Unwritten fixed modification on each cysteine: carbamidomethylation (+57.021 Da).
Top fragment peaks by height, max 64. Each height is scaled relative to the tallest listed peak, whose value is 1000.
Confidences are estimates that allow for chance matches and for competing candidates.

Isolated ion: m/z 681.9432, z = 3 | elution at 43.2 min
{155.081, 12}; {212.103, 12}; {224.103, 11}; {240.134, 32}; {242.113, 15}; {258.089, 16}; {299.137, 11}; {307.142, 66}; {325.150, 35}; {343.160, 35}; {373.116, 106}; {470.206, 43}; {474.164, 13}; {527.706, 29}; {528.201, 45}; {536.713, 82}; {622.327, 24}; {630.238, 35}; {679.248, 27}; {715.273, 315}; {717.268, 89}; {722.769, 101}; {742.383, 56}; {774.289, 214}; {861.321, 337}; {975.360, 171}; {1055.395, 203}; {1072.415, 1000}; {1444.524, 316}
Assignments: {"y2": 307.142, "y3": 470.206, "y4": 630.238, "y5": 717.268, "y6": 774.289, "y7": 861.321, "y8": 975.360, "y9": 1072.415, "y9++": 536.713, "y12": 1444.524, "y12++": 722.769, "y9-NH3": 1055.395, "y9-H2O++": 527.706, "y9-NH3++": 528.201, "b3-H2O": 240.134, "internal-PG": 155.081, "internal-PN": 212.103, "internal-PGS-H2O": 224.103, "internal-PGS": 242.113, "internal-PC": 258.089, "internal-PNS": 299.137, "internal-PGST": 343.160, "internal-PCD": 373.116, "internal-TPCD": 474.164}
Hits: {"GTVPGSTPCDPNSGSCYCK": "99%"}
Calculated monoisotopic mass: 2042.8132 Da
Precursor mass error: -2.7 ppm
Protein: Laminin subunit beta-2 (LAMB2, P55268)

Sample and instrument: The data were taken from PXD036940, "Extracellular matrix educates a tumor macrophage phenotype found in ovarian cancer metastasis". Sample from Homo sapiens. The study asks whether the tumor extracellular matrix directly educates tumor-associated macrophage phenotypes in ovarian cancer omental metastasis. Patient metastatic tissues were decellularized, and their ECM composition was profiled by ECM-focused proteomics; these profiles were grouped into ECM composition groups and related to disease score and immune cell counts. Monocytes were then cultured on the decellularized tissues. Peptides were generated by digestion with trypsin. Acquired on Q Exactive.